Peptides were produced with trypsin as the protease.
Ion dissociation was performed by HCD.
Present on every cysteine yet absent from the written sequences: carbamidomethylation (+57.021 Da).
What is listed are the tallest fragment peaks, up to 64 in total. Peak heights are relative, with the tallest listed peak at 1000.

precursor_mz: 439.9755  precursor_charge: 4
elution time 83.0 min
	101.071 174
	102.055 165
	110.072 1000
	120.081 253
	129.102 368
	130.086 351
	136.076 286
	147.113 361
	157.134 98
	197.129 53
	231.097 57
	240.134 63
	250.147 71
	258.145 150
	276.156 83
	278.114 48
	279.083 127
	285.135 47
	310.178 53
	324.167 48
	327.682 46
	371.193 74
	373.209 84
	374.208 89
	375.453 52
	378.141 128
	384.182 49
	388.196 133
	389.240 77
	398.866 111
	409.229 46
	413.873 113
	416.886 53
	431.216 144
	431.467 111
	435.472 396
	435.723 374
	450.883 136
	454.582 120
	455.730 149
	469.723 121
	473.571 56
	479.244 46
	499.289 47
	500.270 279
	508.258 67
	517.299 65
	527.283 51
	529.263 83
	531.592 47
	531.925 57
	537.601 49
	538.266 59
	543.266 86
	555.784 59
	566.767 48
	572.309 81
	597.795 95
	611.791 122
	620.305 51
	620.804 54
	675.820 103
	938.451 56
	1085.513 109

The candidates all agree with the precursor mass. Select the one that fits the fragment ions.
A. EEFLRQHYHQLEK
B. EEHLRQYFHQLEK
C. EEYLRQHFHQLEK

B, that is, EEHLRQYFHQLEK. Number of matched b and y ions: 8 for A, 10 for B and 8 for C.

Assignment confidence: 0.99
Peak annotations:
147.113: y1
276.156: y2
389.240: y3
517.299: y4
327.682: y5 2+
416.886: y9 3+
454.582: y10 3+
500.270: y11 3+
375.453: y11 4+
620.804: b9 2+
537.601: b12 3+
129.102: y1-H2O
130.086: y1-NH3
258.145: y2-H2O
499.289: y4-H2O
250.147: y4-H2O 2+
538.266: y8-NH3 2+
378.141: b3-H2O
324.167: b5-H2O 2+
388.196: b6-H2O 2+
938.451: b7-H2O
469.723: b7-H2O 2+
1085.513: b8-H2O
543.266: b8-H2O 2+
611.791: b9-H2O 2+
675.820: b10-H2O 2+
102.055: a1
231.097: a2
435.472: prec-H2O 4+
435.723: prec-NH3 4+
285.135: FH internal
371.193: QLE internal
101.071: imm. Q
110.072: imm. H
120.081: imm. F
136.076: imm. Y